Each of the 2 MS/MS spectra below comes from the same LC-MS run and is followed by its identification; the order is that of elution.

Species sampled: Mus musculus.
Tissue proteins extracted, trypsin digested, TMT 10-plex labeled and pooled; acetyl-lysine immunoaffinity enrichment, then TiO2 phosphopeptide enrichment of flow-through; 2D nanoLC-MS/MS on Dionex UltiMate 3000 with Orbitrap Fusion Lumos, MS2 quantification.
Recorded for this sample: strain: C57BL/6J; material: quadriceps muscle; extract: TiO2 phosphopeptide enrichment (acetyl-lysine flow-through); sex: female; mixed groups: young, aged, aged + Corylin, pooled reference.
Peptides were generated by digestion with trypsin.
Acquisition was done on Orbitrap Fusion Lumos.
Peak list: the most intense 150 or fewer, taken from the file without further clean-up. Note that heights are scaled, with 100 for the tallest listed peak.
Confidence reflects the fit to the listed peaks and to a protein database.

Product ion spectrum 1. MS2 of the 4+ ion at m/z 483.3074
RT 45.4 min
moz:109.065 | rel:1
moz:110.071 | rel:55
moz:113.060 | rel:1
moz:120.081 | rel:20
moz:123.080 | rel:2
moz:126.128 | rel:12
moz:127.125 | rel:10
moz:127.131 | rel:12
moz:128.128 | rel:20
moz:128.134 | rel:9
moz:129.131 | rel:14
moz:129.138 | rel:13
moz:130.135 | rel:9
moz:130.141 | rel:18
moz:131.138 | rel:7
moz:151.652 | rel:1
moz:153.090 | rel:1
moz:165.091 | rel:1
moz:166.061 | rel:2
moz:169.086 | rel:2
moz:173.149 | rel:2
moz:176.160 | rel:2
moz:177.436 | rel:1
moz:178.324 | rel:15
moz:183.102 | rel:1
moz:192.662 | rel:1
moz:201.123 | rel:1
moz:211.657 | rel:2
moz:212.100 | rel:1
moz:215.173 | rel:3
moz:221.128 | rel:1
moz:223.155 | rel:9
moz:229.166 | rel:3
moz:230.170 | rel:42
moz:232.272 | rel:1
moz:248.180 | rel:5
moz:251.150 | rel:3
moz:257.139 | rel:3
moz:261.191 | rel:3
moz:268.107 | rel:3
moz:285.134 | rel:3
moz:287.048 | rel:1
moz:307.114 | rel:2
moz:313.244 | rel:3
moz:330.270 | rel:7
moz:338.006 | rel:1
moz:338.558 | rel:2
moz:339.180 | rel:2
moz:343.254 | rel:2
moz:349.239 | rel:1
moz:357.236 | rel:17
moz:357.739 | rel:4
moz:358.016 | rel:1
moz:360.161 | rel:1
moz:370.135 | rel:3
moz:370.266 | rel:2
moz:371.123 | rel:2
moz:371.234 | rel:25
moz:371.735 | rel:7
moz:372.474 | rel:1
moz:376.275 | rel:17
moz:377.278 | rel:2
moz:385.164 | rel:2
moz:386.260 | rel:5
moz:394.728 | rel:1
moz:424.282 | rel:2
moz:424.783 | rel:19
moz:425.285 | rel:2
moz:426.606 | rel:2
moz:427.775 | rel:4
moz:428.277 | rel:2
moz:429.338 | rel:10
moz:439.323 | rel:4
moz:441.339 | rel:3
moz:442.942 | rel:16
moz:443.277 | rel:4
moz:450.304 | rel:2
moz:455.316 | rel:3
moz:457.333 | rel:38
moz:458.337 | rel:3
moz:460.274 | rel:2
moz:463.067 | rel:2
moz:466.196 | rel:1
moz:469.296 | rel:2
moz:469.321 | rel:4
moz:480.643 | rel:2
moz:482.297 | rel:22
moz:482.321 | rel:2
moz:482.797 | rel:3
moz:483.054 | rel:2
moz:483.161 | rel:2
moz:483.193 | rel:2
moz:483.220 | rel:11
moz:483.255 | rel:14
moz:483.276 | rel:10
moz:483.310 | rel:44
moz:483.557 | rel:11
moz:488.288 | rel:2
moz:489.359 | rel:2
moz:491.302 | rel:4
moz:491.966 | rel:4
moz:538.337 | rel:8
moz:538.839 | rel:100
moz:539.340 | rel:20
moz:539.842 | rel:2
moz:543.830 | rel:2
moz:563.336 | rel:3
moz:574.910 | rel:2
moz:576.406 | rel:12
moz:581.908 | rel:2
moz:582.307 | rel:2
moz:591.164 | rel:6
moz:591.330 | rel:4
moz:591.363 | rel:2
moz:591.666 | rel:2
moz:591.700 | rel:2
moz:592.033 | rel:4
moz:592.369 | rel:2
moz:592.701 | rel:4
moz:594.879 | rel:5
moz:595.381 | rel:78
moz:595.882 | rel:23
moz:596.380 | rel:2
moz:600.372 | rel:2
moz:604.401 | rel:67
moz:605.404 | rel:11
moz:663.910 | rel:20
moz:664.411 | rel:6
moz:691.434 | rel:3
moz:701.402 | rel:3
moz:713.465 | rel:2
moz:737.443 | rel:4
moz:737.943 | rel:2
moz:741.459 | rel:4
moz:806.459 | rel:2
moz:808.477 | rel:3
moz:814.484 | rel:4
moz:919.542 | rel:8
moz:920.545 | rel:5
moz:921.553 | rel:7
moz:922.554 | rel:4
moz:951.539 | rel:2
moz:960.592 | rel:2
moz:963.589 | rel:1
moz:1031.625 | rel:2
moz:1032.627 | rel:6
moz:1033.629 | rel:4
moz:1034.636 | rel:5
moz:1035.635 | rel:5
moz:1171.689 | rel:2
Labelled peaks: 376.275 (y1); 491.302 (y2); 424.783 (y3++); 963.589 (y4); 538.839 (y5++); 595.381 (y6++); 663.910 (y7++); 442.942 (y7+++); 737.443 (y8++); 491.966 (y8+++); 457.333 (b2); 604.401 (b3); 741.459 (b4); 371.234 (b4++); 427.775 (b5++); 480.643 (b8+++); 439.323 (b2-H2O); 330.270 (a1); 429.338 (a2); 576.406 (a3); 713.465 (a4); 483.310 (prec++++); 223.155 (HI-CO internal); 251.150 (HI internal); 257.139 (FH-CO internal); 285.134 (FH internal); 701.402 (LDK[TMT6plex]D internal); 110.071 (immonium H); 120.081 (immonium F); 230.170 (intact tag); 126.128 (reporter ion); 127.125 (reporter ion); 127.131 (reporter ion); 128.128 (reporter ion); 128.134 (reporter ion); 129.131 (reporter ion); 129.138 (reporter ion); 130.135 (reporter ion); 130.141 (reporter ion); 131.138 (reporter ion); 371.735 (b4++ M+1); 377.278 (y1 M+1); 425.285 (y3++ M+1); 428.277 (b5++ M+1); 443.277 (y7+++ M+1); 458.337 (b2 M+1); 483.557 (prec++++ M+1); 539.340 (y5++ M+1); 539.842 (y5++ M+2); 595.882 (y6++ M+1); 596.380 (y6++ M+2); 605.404 (b3 M+1); 664.411 (y7++ M+1); 737.943 (y8++ M+1)
Sequence: K[TMT6plex]VFHILDK[TMT6plex]DK[TMT6plex]
Confidence: fairly confident
Molecular formula: C82[13C]12H155N18[15N]3O21
Mass error: -0.8 ppm
Explained intensity: 72%
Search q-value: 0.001
Species: Mus musculus

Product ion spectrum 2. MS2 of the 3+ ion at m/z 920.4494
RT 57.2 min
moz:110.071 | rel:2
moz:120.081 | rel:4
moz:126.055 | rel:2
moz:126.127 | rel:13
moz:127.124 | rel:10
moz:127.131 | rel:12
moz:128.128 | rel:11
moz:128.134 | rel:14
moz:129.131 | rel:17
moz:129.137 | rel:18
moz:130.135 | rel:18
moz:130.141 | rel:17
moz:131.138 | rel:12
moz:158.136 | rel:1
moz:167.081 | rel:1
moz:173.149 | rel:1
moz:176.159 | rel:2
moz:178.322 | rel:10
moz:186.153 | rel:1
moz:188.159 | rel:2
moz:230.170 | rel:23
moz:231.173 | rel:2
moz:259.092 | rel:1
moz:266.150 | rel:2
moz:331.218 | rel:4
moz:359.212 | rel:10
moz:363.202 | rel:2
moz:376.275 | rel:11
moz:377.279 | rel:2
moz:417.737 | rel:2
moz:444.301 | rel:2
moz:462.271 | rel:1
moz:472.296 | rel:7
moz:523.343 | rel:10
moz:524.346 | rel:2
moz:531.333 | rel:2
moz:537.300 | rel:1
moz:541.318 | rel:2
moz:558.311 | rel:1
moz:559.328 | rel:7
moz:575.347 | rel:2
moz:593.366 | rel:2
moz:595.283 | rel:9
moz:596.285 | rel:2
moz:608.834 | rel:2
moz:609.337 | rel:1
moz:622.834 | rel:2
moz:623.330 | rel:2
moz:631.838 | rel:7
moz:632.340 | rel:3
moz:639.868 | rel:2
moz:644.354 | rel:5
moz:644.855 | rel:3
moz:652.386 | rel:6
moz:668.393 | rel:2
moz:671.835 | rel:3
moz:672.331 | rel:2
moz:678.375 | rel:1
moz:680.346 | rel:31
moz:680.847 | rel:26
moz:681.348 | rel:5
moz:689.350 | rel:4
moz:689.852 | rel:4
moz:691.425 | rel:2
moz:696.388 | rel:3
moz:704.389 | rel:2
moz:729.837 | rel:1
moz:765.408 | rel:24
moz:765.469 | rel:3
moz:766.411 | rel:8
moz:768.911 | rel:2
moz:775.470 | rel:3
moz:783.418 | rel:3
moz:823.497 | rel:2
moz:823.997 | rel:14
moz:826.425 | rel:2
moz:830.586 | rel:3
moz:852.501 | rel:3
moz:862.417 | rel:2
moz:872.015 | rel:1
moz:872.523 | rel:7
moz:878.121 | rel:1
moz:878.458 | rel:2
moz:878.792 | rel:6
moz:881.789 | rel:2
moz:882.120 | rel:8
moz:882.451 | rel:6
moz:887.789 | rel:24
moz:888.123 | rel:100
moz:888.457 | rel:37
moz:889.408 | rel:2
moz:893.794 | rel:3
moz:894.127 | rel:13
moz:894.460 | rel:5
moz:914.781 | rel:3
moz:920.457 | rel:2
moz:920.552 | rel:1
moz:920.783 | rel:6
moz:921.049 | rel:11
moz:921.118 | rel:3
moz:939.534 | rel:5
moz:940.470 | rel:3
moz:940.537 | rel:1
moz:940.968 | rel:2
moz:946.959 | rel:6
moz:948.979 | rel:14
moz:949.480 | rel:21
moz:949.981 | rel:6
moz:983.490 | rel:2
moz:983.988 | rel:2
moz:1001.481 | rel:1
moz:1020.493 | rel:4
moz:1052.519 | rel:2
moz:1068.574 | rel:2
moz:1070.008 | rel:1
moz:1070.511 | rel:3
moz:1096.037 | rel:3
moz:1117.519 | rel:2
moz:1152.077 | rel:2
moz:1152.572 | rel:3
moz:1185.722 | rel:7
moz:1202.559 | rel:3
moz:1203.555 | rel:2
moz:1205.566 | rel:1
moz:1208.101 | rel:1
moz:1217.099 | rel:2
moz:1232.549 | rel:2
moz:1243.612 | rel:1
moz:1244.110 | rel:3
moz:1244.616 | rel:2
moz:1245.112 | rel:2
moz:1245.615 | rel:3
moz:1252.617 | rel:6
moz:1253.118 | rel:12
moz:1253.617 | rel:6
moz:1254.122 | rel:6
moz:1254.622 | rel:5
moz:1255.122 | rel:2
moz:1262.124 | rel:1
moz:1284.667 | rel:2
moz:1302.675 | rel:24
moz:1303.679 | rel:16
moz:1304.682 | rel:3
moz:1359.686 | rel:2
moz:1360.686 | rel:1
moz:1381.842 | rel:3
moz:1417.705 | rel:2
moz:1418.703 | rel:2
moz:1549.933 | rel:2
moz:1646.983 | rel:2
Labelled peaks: 376.275 (y1); 523.343 (y2); 652.386 (y3); 765.469 (y4); 852.501 (y5); 939.534 (y6); 1068.574 (y7); 359.212 (b1); 472.296 (b2); 559.328 (b3); 696.388 (b4); 783.418 (b5); 631.838 (b9++); 689.350 (b10++); 1284.667 (y9-H3PO4); 983.490 (y15-H3PO4++); 1152.077 (y18-H3PO4++); 541.318 (b3-H2O); 678.375 (b4-H2O); 765.408 (b5-H2O); 558.311 (b8-H2O++); 622.834 (b9-H2O++); 1359.686 (b10-H2O); 680.346 (b10-H2O++); 1070.008 (b17-H3PO4++); 331.218 (a1); 444.301 (a2); 531.333 (a3); 668.393 (a4); 887.789 (prec-H3PO4+++); 914.781 (prec-NH3+++); 595.283 (PPREN[Deamidated] internal); 110.071 (immonium H); 120.081 (immonium F); 230.170 (intact tag); 126.127 (reporter ion); 127.124 (reporter ion); 127.131 (reporter ion); 128.128 (reporter ion); 128.134 (reporter ion); 129.131 (reporter ion); 129.137 (reporter ion); 130.135 (reporter ion); 130.141 (reporter ion); 131.138 (reporter ion); 231.173 (intact tag M+1); 377.279 (y1 M+1); 524.346 (y2 M+1); 596.285 (PPREN[Deamidated] internal M+1); 623.330 (b9-H2O++ M+1); 632.340 (b9++ M+1); 680.847 (b10-H2O++ M+1); 681.348 (b10-H2O++ M+2); 689.852 (b10++ M+1); 766.411 (b5-H2O M+1); 940.537 (y6 M+1); 983.988 (y15-H3PO4++ M+1); 1070.511 (b17-H3PO4++ M+1); 1152.572 (y18-H3PO4++ M+1); 1360.686 (b10-H2O M+1)
Sequence: [TMT6plex]-ELSHSPPREN[Deamidated]S[Phospho]FESSLEFK[TMT6plex]
Confidence: fairly confident
Molecular formula: C113[13C]8H186N27[15N]2O42P
Mass error: +0.2 ppm
Explained intensity: 47%
Species: Mus musculus